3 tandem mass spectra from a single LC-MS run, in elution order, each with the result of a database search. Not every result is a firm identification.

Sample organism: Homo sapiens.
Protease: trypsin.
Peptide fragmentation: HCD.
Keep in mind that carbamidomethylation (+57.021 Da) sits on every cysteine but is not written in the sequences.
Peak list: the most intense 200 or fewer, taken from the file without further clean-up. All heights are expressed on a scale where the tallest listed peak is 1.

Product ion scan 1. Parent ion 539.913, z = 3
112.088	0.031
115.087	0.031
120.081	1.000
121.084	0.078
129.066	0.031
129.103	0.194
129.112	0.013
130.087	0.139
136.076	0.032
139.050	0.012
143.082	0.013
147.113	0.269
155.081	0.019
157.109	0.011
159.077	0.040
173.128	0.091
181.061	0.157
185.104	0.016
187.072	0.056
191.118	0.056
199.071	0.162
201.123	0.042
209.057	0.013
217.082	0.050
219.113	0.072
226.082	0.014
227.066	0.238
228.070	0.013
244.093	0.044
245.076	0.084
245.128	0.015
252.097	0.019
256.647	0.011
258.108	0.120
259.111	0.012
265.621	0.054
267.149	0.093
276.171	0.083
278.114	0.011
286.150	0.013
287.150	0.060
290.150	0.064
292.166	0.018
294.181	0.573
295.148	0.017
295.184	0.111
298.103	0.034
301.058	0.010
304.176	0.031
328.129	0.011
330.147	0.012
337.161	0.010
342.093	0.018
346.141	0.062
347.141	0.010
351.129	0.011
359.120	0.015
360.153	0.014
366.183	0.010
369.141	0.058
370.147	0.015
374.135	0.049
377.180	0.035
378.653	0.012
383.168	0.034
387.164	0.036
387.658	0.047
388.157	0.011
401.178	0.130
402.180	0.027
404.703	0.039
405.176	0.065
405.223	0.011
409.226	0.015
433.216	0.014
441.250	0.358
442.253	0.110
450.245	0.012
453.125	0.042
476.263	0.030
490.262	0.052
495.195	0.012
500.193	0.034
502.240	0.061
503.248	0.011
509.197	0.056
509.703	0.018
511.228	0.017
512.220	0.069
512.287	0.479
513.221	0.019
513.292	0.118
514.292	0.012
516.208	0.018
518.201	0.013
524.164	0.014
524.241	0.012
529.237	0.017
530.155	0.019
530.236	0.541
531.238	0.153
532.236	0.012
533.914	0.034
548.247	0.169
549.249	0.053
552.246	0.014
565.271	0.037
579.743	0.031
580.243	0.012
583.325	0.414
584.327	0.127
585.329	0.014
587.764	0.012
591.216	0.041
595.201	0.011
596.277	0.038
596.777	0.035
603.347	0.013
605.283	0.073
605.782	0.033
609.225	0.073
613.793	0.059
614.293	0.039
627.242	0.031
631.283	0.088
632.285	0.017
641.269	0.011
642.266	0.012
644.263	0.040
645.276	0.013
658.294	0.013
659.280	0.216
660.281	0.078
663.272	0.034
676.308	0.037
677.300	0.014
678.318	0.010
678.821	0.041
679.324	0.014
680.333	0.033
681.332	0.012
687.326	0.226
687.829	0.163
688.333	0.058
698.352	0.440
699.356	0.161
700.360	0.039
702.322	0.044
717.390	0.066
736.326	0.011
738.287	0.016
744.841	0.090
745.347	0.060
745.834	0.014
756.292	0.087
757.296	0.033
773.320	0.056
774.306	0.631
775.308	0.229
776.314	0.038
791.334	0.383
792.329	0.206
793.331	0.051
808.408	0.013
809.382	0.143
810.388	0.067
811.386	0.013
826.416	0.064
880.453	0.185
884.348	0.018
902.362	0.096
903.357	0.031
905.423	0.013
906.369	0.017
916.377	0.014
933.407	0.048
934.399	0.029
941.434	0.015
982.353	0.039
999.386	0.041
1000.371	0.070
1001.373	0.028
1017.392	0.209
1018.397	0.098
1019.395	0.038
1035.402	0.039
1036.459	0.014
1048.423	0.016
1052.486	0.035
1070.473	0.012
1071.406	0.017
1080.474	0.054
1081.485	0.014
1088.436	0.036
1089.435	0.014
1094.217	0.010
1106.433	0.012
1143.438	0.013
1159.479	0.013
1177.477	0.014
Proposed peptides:
- QDFREDQDAAFFK with an M+1 precursor: 65%
- Q[Deamidated]DFREDQDAAFFK: 20%
Source protein: Interferon regulatory factor 9 (IRF9, Q00978)
Residues: 48-60
Peaks accounted for (first sequence): 147.113 is y1 | 294.181 is y2 | 441.250 is y3 | 512.287 is y4 | 256.647 is y4^2+ | 583.325 is y5 | 292.166 is y5^2+ | 698.352 is y6 | 826.416 is y7 | 941.434 is y8 | 1070.473 is y9 | 613.793 is y10^2+ | 687.326 is y11^2+ | 744.841 is y12^2+ | 244.093 is b2 | 676.308 is b5 | 791.334 is b6 | 129.103 is y1-H2O | 130.087 is y1-NH3 | 276.171 is y2-H2O | 809.382 is y7-NH3 | 404.703 is y7-H2O^2+ | 605.283 is y10-NH3^2+ | 678.318 is y11-H2O^2+ | 678.821 is y11-NH3^2+ | 736.326 is y12-NH3^2+ | 226.082 is b2-H2O | 227.066 is b2-NH3 | 374.135 is b3-NH3 | 530.236 is b4-NH3 | 265.621 is b4-NH3^2+ | 658.294 is b5-H2O | 659.280 is b5-NH3 | 330.147 is b5-NH3^2+ | 773.320 is b6-H2O | 774.306 is b6-NH3 | 387.164 is b6-H2O^2+ | 387.658 is b6-NH3^2+ | 902.362 is b7-NH3 | 1017.392 is b8-NH3 | 509.197 is b8-NH3^2+ | 1088.436 is b9-NH3 | 579.743 is b10-H2O^2+ | 115.087 is int. AA-CO | 143.082 is int. AA | 159.077 is int. DA-CO | 187.072 is int. DA | 191.118 is int. AF-CO | 217.082 is int. ED-CO | 219.113 is int. AF | 245.076 is int. ED | 258.108 is int. DAA | 286.150 is int. RE | 290.150 is int. AAF | 304.176 is int. FR | 359.120 is int. DQD | 366.183 is int. AFF | 383.168 is int. RED-H2O | 401.178 is int. RED | 405.176 is int. DAAF | 433.216 is int. FRE | 529.237 is int. REDQ | 548.247 is int. DFRE | 112.088 is R-NH3 immonium | 120.081 is F immonium | 121.084 is F immonium isotope | 228.070 is b2-NH3 isotope | 259.111 is int. DAA isotope | 295.184 is y2 isotope | 388.157 is b6-NH3^2+ isotope | 402.180 is int. RED isotope | 442.253 is y3 isotope | 509.703 is b8-NH3^2+ isotope | 513.292 is y4 isotope | 514.292 is y4 2nd isotope | 531.238 is b4-NH3 isotope | 549.249 is int. DFRE isotope | 580.243 is b10-H2O^2+ isotope | 584.327 is y5 isotope | 585.329 is y5 2nd isotope | 605.782 is y10-NH3^2+ isotope | 614.293 is y10^2+ isotope | 660.281 is b5-NH3 isotope | 679.324 is y11-NH3^2+ isotope | 687.829 is y11^2+ isotope | 688.333 is y11^2+ 2nd isotope | 699.356 is y6 isotope | 700.360 is y6 2nd isotope | 745.347 is y12^2+ isotope | 775.308 is b6-NH3 isotope | 776.314 is b6-NH3 2nd isotope | 810.388 is y7-NH3 isotope | 811.386 is y7-NH3 2nd isotope | 1018.397 is b8-NH3 isotope | 1019.395 is b8-NH3 2nd isotope | 1089.435 is b9-NH3 isotope

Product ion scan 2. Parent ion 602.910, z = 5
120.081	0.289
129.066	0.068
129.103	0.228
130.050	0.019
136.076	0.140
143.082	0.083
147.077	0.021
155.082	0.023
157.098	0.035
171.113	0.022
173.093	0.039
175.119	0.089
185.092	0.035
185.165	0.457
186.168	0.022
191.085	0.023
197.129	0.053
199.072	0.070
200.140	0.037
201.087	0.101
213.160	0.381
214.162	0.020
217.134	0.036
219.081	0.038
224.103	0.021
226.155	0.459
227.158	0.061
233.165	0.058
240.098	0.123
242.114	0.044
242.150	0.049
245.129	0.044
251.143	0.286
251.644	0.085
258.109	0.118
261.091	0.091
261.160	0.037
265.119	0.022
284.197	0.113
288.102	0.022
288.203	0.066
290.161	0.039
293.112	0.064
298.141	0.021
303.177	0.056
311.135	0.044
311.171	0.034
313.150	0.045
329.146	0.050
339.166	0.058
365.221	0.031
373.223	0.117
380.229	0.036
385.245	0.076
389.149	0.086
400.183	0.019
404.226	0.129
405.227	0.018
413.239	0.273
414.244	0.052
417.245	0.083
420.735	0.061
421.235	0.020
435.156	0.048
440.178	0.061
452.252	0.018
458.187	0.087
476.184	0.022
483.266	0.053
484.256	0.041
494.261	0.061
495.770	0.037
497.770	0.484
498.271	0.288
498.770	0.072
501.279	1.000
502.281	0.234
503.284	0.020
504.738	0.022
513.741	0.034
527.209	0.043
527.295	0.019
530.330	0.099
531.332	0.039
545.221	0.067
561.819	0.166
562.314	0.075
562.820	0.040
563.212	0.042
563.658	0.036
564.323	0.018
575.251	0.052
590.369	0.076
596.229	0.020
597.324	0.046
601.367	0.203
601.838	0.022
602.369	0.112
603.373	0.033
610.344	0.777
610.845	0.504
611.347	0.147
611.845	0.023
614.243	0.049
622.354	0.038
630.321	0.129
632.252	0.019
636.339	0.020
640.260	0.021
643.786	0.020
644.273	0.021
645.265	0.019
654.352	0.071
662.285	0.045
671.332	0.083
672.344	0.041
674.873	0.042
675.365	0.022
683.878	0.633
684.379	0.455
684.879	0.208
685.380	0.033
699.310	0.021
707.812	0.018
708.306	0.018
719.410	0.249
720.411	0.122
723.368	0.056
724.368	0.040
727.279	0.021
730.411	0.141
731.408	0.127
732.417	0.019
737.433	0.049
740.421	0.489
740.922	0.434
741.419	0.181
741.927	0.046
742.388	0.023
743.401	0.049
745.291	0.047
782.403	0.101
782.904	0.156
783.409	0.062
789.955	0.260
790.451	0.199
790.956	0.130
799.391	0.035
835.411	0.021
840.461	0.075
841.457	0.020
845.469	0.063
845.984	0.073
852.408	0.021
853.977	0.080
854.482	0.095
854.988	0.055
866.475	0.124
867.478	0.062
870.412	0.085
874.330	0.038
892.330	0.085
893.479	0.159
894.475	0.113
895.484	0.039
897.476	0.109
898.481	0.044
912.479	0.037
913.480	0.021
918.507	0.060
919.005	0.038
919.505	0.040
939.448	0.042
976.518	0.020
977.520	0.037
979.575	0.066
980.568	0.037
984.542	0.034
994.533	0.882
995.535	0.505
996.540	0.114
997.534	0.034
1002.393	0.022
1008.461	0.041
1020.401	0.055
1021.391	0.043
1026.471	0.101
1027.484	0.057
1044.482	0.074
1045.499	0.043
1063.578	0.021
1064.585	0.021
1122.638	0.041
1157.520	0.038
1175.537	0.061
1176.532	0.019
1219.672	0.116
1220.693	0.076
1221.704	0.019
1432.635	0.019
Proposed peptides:
- LVAEPSGSESSMEQVLFPKPGPLEPTQR: 99%
Modified residues: none
Theoretical neutral mass: 3009.5117 Da
Backbone bonds with an ion: 23 of 27
Source protein: Interferon regulatory factor 9 (IRF9, Q00978)
Residues: 243-270
Peaks accounted for: 175.119 is y1 | 303.177 is y2 | 404.226 is y3 | 501.279 is y4 | 251.143 is y4^2+ | 630.321 is y5 | 743.401 is y6 | 840.461 is y7 | 420.735 is y7^2+ | 897.476 is y8 | 994.533 is y9 | 497.770 is y9^2+ | 1122.638 is y10 | 561.819 is y10^2+ | 1219.672 is y11 | 610.344 is y11^2+ | 683.878 is y12^2+ | 740.421 is y13^2+ | 789.955 is y14^2+ | 853.977 is y15^2+ | 918.507 is y16^2+ | 213.160 is b2 | 284.197 is b3 | 413.239 is b4 | 597.324 is b6 | 654.352 is b7 | 870.412 is b9 | 1044.482 is b11 | 1175.537 is b12 | 1432.635 is b14 | 483.266 is y4-H2O | 484.256 is y4-NH3 | 976.518 is y9-H2O | 674.873 is y12-H2O^2+ | 675.365 is y12-NH3^2+ | 845.469 is y15-NH3^2+ | 636.339 is b7-H2O | 723.368 is b8-H2O | 852.408 is b9-H2O | 939.448 is b10-H2O | 1026.471 is b11-H2O | 1157.520 is b12-H2O | 185.165 is a2 | 385.245 is a4 | 155.082 is int. PG | 157.098 is int. PS-CO | 171.113 is int. VA | 173.093 is int. AE-CO | 185.092 is int. PS | 191.085 is int. SM-CO | 201.087 is int. AE | 217.134 is int. FP-CO | 219.081 is int. SM | 224.103 is int. PSG-H2O | 226.155 is int. PK | 233.165 is int. LF-CO | 240.098 is int. EQ-H2O | 242.114 is int. PSG | 245.129 is int. FP | 258.109 is int. EQ | 261.091 is int. ME | 261.160 is int. LF | 298.141 is int. AEP | 329.146 is int. PSGS | 365.221 is int. PGPL | 373.223 is int. FPK | 380.229 is int. PKPG | 389.149 is int. MEQ | 435.156 is int. ESSM | 458.187 is int. PSGSE | 476.184 is int. SMEQ | 494.261 is int. PGPLE | 545.221 is int. PSGSES | 590.369 is int. PKPGPL | 120.081 is F immonium | 186.168 is a2 isotope | 214.162 is b2 isotope | 227.158 is int. PK isotope | 251.644 is y4^2+ isotope | 405.227 is y3 isotope | 414.244 is b4 isotope | 421.235 is y7^2+ isotope | 498.271 is y9^2+ isotope | 498.770 is y9^2+ 2nd isotope | 502.281 is y4 isotope | 503.284 is y4 2nd isotope | 610.845 is y11^2+ isotope | 611.347 is y11^2+ 2nd isotope | 611.845 is y11^2+ 3rd isotope | 684.379 is y12^2+ isotope | 684.879 is y12^2+ 2nd isotope | 685.380 is y12^2+ 3rd isotope | 724.368 is b8-H2O isotope | 740.922 is y13^2+ isotope | 741.419 is y13^2+ 2nd isotope | 741.927 is y13^2+ 3rd isotope | 790.451 is y14^2+ isotope | 790.956 is y14^2+ 2nd isotope | 841.457 is y7 isotope | 854.482 is y15^2+ isotope | 854.988 is y15^2+ 2nd isotope | 898.481 is y8 isotope | 919.005 is y16^2+ isotope | 919.505 is y16^2+ 2nd isotope | 995.535 is y9 isotope | 996.540 is y9 2nd isotope | 1176.532 is b12 isotope

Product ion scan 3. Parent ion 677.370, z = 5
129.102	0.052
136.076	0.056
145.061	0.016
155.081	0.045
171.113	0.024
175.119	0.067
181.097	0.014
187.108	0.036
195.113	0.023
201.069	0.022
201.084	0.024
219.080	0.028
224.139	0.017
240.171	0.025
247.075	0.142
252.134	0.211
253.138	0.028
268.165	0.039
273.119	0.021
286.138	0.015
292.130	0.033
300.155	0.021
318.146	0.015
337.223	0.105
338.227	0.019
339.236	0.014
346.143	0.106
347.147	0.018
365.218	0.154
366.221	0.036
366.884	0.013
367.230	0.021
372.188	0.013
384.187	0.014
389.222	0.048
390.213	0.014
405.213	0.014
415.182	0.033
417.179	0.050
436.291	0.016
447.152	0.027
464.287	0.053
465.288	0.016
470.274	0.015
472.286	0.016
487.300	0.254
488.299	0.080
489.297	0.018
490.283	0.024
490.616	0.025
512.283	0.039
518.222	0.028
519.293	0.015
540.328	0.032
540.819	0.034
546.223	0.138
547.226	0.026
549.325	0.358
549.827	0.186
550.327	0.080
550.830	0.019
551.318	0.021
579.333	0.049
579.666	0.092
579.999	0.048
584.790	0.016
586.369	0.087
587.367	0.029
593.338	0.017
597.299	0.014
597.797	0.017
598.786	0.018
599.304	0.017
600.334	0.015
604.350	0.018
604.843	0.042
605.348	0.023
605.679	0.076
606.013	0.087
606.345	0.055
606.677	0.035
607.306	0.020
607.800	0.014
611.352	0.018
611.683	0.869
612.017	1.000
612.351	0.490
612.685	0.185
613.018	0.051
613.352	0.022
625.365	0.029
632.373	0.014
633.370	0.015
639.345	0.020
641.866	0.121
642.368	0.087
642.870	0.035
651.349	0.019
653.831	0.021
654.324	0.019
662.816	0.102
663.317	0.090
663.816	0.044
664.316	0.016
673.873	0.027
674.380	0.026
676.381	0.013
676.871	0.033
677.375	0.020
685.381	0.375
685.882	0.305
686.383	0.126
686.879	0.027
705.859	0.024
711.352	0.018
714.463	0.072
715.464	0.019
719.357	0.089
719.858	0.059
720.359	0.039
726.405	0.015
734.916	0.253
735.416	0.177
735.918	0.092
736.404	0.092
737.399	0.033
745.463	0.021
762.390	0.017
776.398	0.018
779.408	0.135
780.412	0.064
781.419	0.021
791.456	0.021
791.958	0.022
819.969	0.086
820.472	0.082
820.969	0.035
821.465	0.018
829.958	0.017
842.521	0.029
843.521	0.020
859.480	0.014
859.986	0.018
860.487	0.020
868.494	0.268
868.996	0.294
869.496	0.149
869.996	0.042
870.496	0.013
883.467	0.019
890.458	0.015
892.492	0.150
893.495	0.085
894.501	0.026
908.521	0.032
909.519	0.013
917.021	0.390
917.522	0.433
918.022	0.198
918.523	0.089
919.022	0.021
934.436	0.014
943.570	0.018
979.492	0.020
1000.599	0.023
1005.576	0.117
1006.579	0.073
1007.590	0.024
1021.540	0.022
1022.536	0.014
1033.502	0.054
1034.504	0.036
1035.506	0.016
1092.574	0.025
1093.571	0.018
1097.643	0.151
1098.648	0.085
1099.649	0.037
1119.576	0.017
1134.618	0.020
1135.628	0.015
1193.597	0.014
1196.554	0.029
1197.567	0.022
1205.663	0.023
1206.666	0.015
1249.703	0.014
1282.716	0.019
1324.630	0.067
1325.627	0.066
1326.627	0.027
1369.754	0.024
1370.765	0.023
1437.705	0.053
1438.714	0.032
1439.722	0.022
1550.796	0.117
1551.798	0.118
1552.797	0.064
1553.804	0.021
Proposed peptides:
- MDVAEPYKVYQLLPPGIVSGQPGTQKVPSKR: 99%
Modified residues: none
Theoretical neutral mass: 3381.8119 Da
Backbone bonds with an ion: 24 of 30
Source protein: Interferon regulatory factor 9 (IRF9, Q00978)
Residues: 103-133
Peaks accounted for: 175.119 is y1 | 487.300 is y4 | 586.369 is y5 | 714.463 is y6 | 842.521 is y7 | 943.570 is y8 | 472.286 is y8^2+ | 1000.599 is y9 | 1097.643 is y10 | 549.325 is y10^2+ | 1282.716 is y12 | 641.866 is y12^2+ | 1369.754 is y13 | 685.381 is y13^2+ | 734.916 is y14^2+ | 490.283 is y14^3+ | 791.456 is y15^2+ | 819.969 is y16^2+ | 868.494 is y17^2+ | 579.333 is y17^3+ | 917.021 is y18^2+ | 611.683 is y18^3+ | 247.075 is b2 | 346.143 is b3 | 417.179 is b4 | 546.223 is b5 | 934.436 is b8 | 1033.502 is b9 | 598.786 is b10^2+ | 1324.630 is b11 | 662.816 is b11^2+ | 1437.705 is b12 | 719.357 is b12^2+ | 1550.796 is b13 | 470.274 is y4-NH3 | 604.350 is y11-H2O^2+ | 604.843 is y11-NH3^2+ | 726.405 is y14-NH3^2+ | 859.986 is y17-NH3^2+ | 219.080 is a2 | 318.146 is a3 | 145.061 is int. SG | 155.081 is int. PG | 171.113 is int. VA | 187.108 is int. VS | 195.113 is int. PP | 252.134 is int. PPG | 268.165 is int. PGI | 273.119 is int. SGQ | 286.138 is int. DVA | 292.130 is int. YQ | 300.155 is int. VAE | 365.218 is int. LPPG | 372.188 is int. VSGQ | 384.187 is int. QPGT | 405.213 is int. YQL | 415.182 is int. DVAE | 464.287 is int. PPGIV | 512.283 is int. PGTQK | 519.293 is int. KVYQ | 551.318 is int. PPGIVS | 611.352 is int. PGTQKV | 651.349 is int. PYKVY | 779.408 is int. PYKVYQ | 136.076 is Y immonium | 253.138 is int. PPG isotope | 347.147 is b3 isotope | 366.221 is int. LPPG isotope | 465.288 is int. PPGIV isotope | 488.299 is y4 isotope | 490.616 is y14^3+ isotope | 547.226 is b5 isotope | 549.827 is y10^2+ isotope | 550.327 is y10^2+ 2nd isotope | 550.830 is y10^2+ 3rd isotope | 579.666 is y17^3+ isotope | 579.999 is y17^3+ 2nd isotope | 587.367 is y5 isotope | 605.348 is y11-NH3^2+ isotope | 612.017 is y18^3+ isotope | 612.351 is y18^3+ 2nd isotope | 612.685 is y18^3+ 3rd isotope | 642.368 is y12^2+ isotope | 642.870 is y12^2+ 2nd isotope | 663.317 is b11^2+ isotope | 663.816 is b11^2+ 2nd isotope | 664.316 is b11^2+ 3rd isotope | 685.882 is y13^2+ isotope | 686.383 is y13^2+ 2nd isotope | 686.879 is y13^2+ 3rd isotope | 715.464 is y6 isotope | 719.858 is b12^2+ isotope | 720.359 is b12^2+ 2nd isotope | 735.416 is y14^2+ isotope | 735.918 is y14^2+ 2nd isotope | 780.412 is int. PYKVYQ isotope | 781.419 is int. PYKVYQ 2nd isotope | 791.958 is y15^2+ isotope | 820.472 is y16^2+ isotope | 820.969 is y16^2+ 2nd isotope | 821.465 is y16^2+ 3rd isotope | 843.521 is y7 isotope | 860.487 is y17-NH3^2+ isotope | 868.996 is y17^2+ isotope | 869.496 is y17^2+ 2nd isotope | 869.996 is y17^2+ 3rd isotope | 917.522 is y18^2+ isotope | 918.022 is y18^2+ 2nd isotope | 918.523 is y18^2+ 3rd isotope | 1034.504 is b9 isotope | 1035.506 is b9 2nd isotope | 1098.648 is y10 isotope | 1099.649 is y10 2nd isotope | 1325.627 is b11 isotope | 1326.627 is b11 2nd isotope | 1370.765 is y13 isotope | 1438.714 is b12 isotope | 1439.722 is b12 2nd isotope | 1551.798 is b13 isotope | 1552.797 is b13 2nd isotope | 1553.804 is b13 3rd isotope